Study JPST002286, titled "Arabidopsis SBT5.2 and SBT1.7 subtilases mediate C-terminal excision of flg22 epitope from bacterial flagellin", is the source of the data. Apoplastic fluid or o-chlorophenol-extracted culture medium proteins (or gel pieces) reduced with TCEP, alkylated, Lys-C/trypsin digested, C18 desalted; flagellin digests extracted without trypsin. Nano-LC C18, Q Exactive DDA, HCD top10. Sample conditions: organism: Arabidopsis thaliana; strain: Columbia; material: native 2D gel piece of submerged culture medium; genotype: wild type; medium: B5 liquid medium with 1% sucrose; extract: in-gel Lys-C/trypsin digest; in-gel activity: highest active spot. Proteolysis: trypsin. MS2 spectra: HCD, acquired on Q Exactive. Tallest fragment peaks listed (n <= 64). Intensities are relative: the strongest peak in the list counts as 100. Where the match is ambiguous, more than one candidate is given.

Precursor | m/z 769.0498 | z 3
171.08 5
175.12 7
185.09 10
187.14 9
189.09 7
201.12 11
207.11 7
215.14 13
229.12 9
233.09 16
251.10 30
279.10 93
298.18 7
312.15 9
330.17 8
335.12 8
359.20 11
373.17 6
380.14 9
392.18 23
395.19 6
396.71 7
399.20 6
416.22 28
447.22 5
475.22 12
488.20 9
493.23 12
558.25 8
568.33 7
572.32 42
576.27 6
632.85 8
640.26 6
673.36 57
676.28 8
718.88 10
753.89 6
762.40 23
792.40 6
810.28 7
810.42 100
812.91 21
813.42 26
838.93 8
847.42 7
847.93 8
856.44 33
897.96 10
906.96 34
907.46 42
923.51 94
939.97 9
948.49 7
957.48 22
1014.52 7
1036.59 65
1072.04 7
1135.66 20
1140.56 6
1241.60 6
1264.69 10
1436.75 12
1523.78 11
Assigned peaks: y8 (810.42); y9 (923.51); b2 (279.10); y10 (1036.59); y7 (673.36); y6 (572.32); y18²⁺ 13C (907.46); y18²⁺ (906.96); y17²⁺ (856.44); a2 (251.10); y4 (416.22); y16²⁺ 13C (813.42); b3 (392.18); y15²⁺ (762.40); y19²⁺ (957.48); y16²⁺ (812.91); y11 (1135.66); internal-LT (215.14); y14 (1436.75); b4 (493.23); b4-H2O (475.22); y15 (1523.78); y3 (359.20); internal-DL-CO (201.12); y12 (1264.69); y14²⁺ (718.88); y18-H2O²⁺ (897.96); internal-PS (185.09); internal-DL (229.12); internal-DLT-H2O (312.15); internal-LT-CO (187.14); y12²⁺ (632.85); internal-DLT (330.17); y17-H2O²⁺ (847.42); y1 (175.12); internal-TS (189.09); y19-H2O²⁺ (948.49); y8-H2O²⁺ (396.71); y11²⁺ (568.33); y15-NH3²⁺ (753.89); y4-NH3 (399.20); b5-H2O (576.27); y8-H2O (792.40); internal-TS-H2O (171.08)
Leading candidate: YDLTTSTSGDEVILHTGVGPSR
ID confidence: confident, 99%
Modified residues: none; Matched intensity: 86%; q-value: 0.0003